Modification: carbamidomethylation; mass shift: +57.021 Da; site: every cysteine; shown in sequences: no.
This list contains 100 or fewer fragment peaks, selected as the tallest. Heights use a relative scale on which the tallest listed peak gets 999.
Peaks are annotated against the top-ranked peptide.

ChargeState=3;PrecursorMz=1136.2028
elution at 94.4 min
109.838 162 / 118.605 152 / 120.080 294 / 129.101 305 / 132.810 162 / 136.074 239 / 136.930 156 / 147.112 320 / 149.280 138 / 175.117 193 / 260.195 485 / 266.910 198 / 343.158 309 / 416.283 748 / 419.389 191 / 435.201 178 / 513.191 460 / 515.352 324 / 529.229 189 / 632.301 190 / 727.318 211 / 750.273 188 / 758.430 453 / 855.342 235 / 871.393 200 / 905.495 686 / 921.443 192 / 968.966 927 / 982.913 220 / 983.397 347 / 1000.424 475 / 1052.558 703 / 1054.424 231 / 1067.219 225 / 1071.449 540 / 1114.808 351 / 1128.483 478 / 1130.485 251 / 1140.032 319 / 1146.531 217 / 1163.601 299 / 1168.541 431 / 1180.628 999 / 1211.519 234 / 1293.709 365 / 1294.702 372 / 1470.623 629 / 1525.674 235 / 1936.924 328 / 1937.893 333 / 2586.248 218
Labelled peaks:
mz,ion
1180.63,y10
968.97,y18^2+
416.28,y4
1052.56,y9
905.50,y8
1470.62,b15
1071.45,b10
260.20,y2
1128.48,b11
1000.42,b9
513.19,int. PDGGAD
758.43,y7
1168.54,y23^2+
1294.70,y11 iso1
1293.71,y11
983.40,b9-17
1936.92,y18
515.35,y5
147.11,y1
1140.03,y22^2+
343.16,int. NDL
129.10,y1-18
1163.60,y10-17
120.08,Imm-F
1054.42,b10-17
982.91,b21-18^2+
727.32,b15-17^2+
871.39,b8
529.23,b5
Candidates:
1. NGKDNNDLEAGPSGTPDGGADMLQFFNEVGVIK, probability 0.90
Modified residues: none; Chemical formula: C145H224N40O53S; Intensity explained: 73%; Bond coverage: 15 of 32; Neutral mass: 3405.587 Da

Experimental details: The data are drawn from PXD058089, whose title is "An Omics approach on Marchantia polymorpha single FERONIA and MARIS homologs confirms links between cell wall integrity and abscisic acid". The sample analysed here came from Marchantia polymorpha. For digestion, trypsin was used. Run on Q Exactive Plus, fragmented with HCD.